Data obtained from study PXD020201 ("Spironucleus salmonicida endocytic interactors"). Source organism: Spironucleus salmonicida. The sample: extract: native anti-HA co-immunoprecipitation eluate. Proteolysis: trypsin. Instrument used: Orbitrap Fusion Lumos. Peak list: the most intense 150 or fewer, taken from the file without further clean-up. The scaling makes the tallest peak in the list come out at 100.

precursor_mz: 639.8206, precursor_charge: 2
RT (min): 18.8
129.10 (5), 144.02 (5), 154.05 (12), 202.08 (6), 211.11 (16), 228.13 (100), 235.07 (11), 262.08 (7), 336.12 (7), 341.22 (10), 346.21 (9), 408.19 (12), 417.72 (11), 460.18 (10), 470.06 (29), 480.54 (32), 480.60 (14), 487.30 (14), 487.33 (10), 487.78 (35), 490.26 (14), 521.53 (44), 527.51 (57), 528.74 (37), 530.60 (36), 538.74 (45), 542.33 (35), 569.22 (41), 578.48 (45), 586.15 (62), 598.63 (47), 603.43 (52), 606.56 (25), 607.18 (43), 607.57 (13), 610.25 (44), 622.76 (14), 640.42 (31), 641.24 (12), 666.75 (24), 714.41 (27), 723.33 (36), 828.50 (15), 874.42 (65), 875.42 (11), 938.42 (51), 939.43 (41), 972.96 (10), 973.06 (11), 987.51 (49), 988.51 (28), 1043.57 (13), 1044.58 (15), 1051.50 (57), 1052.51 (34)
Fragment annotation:
| m/z | ion |
|---|---|
| 129.10 | y1-H2O |
| 211.11 | b2-NH3 |
| 228.13 | b2 |
| 341.22 | b3 |
| 408.19 | y3 |
| 610.25 | y5 |
| 723.33 | y6 |
| 874.42 | y8-CH4SO |
| 875.42 | y8-CH4SO M+1 |
| 938.42 | y8 |
| 939.43 | y8 M+1 |
| 987.51 | y9-CH4SO |
| 988.51 | y9-CH4SO M+1 |
| 1051.50 | y9 |
| 1052.51 | y9 M+1 |
Best hit: VQISQISDNM[Oxidation]K
Est. probability: 99%
Mods: oxidation on M10; Elemental formula: C52H91N15O20S; Intensity explained: 36%; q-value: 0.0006; From protein: Dynein heavy chain (SS50377_18281, V6LE55); Residues: 3434-3444; Protein's organism: Spironucleus salmonicida; Order not fixed by the main ion series: V1-Q2, S4-Q5, S7-D8, N9-K11
Probable co-eluting peptide: SM[Oxidation]TDLTAPVAQK, charge 2, m/z 639.32; its peaks: b2 235.07, b3 336.12, y3 346.21, y5 542.33, y7 714.41, y10 1043.57